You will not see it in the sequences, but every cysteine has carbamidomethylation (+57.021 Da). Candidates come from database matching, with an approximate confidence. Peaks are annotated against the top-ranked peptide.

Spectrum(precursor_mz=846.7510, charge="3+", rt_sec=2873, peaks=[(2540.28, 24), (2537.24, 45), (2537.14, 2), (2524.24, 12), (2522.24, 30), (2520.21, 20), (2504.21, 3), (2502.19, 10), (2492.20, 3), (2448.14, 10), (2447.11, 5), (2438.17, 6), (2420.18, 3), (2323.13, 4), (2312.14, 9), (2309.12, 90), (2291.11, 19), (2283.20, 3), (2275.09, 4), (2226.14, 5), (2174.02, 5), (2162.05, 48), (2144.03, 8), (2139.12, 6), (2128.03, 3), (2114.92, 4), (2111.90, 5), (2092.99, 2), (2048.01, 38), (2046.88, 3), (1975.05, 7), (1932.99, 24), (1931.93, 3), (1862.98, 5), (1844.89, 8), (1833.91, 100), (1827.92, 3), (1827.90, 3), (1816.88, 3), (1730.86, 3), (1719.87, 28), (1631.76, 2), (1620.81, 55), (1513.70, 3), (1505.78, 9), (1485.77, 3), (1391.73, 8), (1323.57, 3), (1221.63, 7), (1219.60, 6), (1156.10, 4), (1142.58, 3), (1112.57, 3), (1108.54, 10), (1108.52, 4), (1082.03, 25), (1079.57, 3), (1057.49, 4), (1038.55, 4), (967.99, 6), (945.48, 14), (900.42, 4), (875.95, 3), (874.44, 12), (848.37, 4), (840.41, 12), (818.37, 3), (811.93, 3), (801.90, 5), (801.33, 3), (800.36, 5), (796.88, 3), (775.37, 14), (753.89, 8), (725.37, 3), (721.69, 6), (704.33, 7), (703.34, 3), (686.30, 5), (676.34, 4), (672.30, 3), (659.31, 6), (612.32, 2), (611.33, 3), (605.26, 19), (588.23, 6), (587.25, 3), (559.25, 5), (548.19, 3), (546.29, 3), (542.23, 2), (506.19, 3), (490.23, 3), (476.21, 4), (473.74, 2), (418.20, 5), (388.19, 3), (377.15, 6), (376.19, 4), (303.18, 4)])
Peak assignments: {"303.18": "y3", "376.19": "b3", "377.15": "FND internal", "388.19": "y8²⁺", "418.20": "y4", "490.23": "b4", "506.19": "EFND internal", "546.29": "y5", "587.25": "b5-H2O", "588.23": "b5-NH3", "605.26": "b5", "676.34": "a6", "704.33": "b6", "775.37": "y8", "800.36": "b7-H2O", "801.33": "b7-NH3", "801.90": "y16-H2O²⁺", "818.37": "b7", "840.41": "parent-H2O³⁺", "874.44": "y9", "900.42": "b8-NH3", "945.48": "y10", "1108.54": "y11", "1219.60": "y23²⁺", "1221.63": "y12", "1391.73": "y14", "1505.78": "y15", "1620.81": "y16", "1719.87": "y17", "1816.88": "y18-NH3", "1833.91": "y18", "1932.99": "y19", "2048.01": "y20", "2144.03": "y21-H2O", "2162.05": "y21", "2275.09": "b22-NH3", "2291.11": "y22-H2O", "2309.12": "y22", "2420.18": "y23-H2O", "2438.17": "y23", "2537.24": "parent"}
Suggested sequence: VEFNDVNVDNGILYAVGGDKN(deam)GAR via the M+1 peak (highly likely)
Modified residues: deamidation on N21; Matched intensity: 66%; Measured neutral mass: 2537.231 Da (M+1 peak)

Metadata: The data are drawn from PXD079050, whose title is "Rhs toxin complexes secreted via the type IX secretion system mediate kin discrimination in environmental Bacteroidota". Material from Chryseobacterium nematophagum was analysed. The study asks how Rhs toxin complexes (RtnA, RtnB, RtnC) of Chryseobacterium nematophagum are secreted and whether secretion depends on the type IX secretion system. Culture supernatant proteins (secretomes) from wild type and a T9SS mutant were compared by label-free proteomics, three replicates each. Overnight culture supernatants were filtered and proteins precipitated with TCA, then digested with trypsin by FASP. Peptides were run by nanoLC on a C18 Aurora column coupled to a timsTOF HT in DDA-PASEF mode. Sample details: material: culture supernatant (secreted proteins); genotype: wild type; time: overnight culture; extract: TCA precipitation. For digestion, trypsin was used. Recorded on timsTOF HT.